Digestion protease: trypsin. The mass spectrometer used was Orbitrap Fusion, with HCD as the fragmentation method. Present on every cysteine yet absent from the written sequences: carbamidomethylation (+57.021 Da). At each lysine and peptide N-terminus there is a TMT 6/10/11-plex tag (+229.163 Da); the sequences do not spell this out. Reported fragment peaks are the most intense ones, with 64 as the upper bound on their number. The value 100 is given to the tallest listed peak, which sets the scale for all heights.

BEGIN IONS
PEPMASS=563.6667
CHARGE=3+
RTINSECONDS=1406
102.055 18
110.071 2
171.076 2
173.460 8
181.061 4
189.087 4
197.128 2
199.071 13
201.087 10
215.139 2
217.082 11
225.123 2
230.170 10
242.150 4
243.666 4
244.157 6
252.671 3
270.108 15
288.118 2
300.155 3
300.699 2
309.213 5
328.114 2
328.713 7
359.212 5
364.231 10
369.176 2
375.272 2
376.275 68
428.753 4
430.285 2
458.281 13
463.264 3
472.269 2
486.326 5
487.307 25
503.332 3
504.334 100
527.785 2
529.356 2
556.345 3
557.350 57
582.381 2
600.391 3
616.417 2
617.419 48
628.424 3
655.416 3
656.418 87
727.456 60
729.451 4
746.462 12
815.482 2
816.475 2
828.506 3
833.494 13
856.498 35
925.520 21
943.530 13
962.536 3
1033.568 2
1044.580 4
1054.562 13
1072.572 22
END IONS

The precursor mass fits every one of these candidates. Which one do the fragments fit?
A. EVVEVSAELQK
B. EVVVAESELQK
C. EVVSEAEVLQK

B - EVVVAESELQK.

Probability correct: 99%
Fragment matches: 102.055 (immonium E); 189.087 (int ES-CO); 199.071 (int ES-H2O); 201.087 (int AE); 217.082 (int ES); 230.170 (cleaved tag); 242.150 (int LQ); 244.157 (y2-NH3++); 252.671 (y2++); 270.108 (int AES-H2O); 288.118 (int AES); 300.155 (int VAE); 300.699 (y3-NH3++); 309.213 (y3++); 359.212 (b1+); 376.275 (y1+); 430.285 (a2+); 458.281 (b2+); 486.326 (y2-H2O+); 487.307 (y2-NH3+); 504.334 (y2+); 529.356 (a3+); 557.350 (b3+); 600.391 (y3-NH3+); 617.419 (y3+); 628.424 (a4+); 656.418 (b4+); 727.456 (b5+); 746.462 (y4+); 815.482 (y5-H2O+); 828.506 (a6+); 833.494 (y5+); 856.498 (b6+); 925.520 (b7-H2O+); 943.530 (b7+); 962.536 (y6+); 1033.568 (y7+); 1044.580 (a8+); 1054.562 (b8-H2O+); 1072.572 (b8+)